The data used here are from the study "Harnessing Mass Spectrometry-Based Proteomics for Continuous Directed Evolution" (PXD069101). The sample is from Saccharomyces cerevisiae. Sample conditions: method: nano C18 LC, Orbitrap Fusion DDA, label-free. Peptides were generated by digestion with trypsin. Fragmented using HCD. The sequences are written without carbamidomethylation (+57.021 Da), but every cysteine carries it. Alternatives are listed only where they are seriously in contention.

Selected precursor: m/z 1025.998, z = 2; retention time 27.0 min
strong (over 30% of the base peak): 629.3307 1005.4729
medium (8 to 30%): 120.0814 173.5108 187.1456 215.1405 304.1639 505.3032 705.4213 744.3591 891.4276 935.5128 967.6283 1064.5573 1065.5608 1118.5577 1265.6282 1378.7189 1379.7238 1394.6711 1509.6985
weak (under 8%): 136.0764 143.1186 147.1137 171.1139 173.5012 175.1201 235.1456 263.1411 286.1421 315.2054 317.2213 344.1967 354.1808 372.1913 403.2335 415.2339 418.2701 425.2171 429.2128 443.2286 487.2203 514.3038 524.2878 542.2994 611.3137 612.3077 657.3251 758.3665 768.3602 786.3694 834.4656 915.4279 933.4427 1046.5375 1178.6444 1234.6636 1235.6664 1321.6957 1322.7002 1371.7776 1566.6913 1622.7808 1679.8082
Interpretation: VAGGSGLDEFINFDPEVER [0.99]
Formula: C90H135N23O32
Explained intensity: 63%
Protein's organism: Saccharomyces cerevisiae
Neutral mass: 2049.981 Da
Order not fixed by the main ion series: V1-A2, G3-S5, P15-E16
Assigned peaks: F immonium 120.0814; a2 143.1186; b2 171.1139; y1 175.1201; int. GLD 286.1421; y2 304.1639; a5 344.1967; b5-H2O 354.1808; b5 372.1913; y3 403.2335; b6 429.2128; a7 514.3038; b7-H2O 524.2878; b7 542.2994; y5-H2O 611.3137; y5-NH3 612.3077; y5 629.3307; b8 657.3251; y6 744.3591; b9-H2O 768.3602; b9 786.3694; y7 891.4276; b10-H2O 915.4279; b10 933.4427; y8 1005.4729; y9 1118.5577; y10 1265.6282; y11 1394.6711; y12 1509.6985; y13 1622.7808; y14 1679.8082